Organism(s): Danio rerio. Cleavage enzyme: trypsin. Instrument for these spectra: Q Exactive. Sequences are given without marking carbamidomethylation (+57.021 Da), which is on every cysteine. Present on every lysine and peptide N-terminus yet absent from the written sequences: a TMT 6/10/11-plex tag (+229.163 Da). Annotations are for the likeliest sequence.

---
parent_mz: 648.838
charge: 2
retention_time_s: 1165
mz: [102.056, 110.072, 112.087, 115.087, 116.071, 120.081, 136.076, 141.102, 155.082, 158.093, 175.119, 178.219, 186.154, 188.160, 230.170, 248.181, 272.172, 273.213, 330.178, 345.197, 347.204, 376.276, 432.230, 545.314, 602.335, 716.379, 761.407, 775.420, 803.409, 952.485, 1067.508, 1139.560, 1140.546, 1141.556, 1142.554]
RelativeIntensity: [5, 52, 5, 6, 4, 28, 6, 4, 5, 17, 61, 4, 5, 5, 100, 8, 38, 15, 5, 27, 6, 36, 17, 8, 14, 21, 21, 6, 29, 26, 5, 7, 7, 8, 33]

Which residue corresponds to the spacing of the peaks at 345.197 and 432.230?
The distance between the peaks is 87.033, which fits the residue mass of serine (S), 87.032.

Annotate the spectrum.
y(1) +R	175.119
y(3) +AT	347.204
y(9)	952.485
b(1) +D	345.197
b(2) +S	432.230
b(3) +I	545.314
b(4) +G	602.335
b(5) +N	716.379
b(6) +S	803.409
y(1)-NH3	158.093
y(3)-NH3	330.178
a(6)	775.420
R-NH3 immonium	112.087
F immonium	120.081
cleaved tag	230.170

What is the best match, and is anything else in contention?
DSIGNSFATR - firm